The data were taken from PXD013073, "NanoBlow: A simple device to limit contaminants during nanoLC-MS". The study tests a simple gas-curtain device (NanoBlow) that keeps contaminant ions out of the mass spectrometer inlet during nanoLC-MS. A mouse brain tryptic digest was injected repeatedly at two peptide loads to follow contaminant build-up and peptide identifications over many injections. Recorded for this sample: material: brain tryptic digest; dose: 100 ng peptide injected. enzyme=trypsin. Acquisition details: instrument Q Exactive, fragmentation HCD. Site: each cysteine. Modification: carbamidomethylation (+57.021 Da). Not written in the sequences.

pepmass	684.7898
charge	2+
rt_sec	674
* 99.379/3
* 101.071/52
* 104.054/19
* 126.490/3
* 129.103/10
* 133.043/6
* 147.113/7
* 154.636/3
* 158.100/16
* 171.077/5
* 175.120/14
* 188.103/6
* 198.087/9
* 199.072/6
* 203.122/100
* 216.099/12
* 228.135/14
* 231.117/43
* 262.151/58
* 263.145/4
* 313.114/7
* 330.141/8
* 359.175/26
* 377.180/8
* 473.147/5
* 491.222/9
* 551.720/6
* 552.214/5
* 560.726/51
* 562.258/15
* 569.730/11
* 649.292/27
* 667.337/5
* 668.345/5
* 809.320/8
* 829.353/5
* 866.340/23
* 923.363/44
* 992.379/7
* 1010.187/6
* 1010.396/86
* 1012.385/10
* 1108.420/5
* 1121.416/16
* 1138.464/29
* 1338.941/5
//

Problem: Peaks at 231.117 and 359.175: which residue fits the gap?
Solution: Peak-to-peak difference 128.058; matches glutamine (Q), residue mass 128.059.

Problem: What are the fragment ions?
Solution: 175.120 y1 +R, 262.151 y2 +S, 377.180 y3 +D, 491.222 y4 +N, 562.258 y5 +A, 649.292 y6 +S, 809.320 y7 +C, 866.340 y8 +G, 923.363 y9 +G, 1010.396 y10 +S, 1138.464 y11 +Q, 569.730 y11++, 231.117 b2 +MV, 359.175 b3 +Q, 1121.416 y11-NH3, 560.726 y11-H2O++, 203.122 a2, 188.103 int. QS-CO, 198.087 int. QS-H2O, 216.099 int. QS, 228.135 int. VQ, 330.141 int. QSGG, 101.071 imm Q, 104.054 imm M, 133.043 imm C(cam)

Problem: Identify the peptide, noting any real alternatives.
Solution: MVQSGGCSANDSR (almost certain, 99%)

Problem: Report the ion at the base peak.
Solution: You are looking at a2 at m/z 203.122, which corresponds to the first 2 residues (MV), charge 1+, minus CO.

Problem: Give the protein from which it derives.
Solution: Calcium-dependent secretion activator 1 (Cadps, Q80TJ1), residues 194 to 206.

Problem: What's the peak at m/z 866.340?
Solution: It is y8 at m/z 866.340: the last 8 residues (GCSANDSR), charge 1+.

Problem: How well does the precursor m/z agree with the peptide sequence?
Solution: The mass error is +6.8 ppm, as the calculated m/z is 684.7852.